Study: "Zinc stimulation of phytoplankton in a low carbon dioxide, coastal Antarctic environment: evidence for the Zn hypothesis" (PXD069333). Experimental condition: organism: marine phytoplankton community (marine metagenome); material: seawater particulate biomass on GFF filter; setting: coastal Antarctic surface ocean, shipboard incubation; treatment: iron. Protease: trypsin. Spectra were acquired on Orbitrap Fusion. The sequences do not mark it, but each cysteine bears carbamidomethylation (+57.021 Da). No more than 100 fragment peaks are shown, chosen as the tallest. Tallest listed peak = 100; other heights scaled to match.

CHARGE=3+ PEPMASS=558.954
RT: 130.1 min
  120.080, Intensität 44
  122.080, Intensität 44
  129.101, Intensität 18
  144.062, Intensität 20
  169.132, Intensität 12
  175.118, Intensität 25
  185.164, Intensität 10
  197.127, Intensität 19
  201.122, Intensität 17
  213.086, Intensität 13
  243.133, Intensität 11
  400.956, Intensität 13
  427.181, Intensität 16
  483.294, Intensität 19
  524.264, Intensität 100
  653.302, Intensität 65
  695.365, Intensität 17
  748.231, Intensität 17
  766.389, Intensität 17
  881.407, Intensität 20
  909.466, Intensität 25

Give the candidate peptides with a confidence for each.
KSPVAPDVDLEFMAR
How sure: 99%

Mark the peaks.
120.080 = Imm-F, 169.132 = internal-PV-CO, 175.118 = y1, 197.127 = internal-PV, 213.086 = internal-PD, 243.133 = internal-LE, 427.181 = internal-PDVD, 483.294 = b5, 524.264 = y4, 653.302 = y5, 695.365 = b7, 766.389 = y6, 881.407 = y7, 909.466 = b9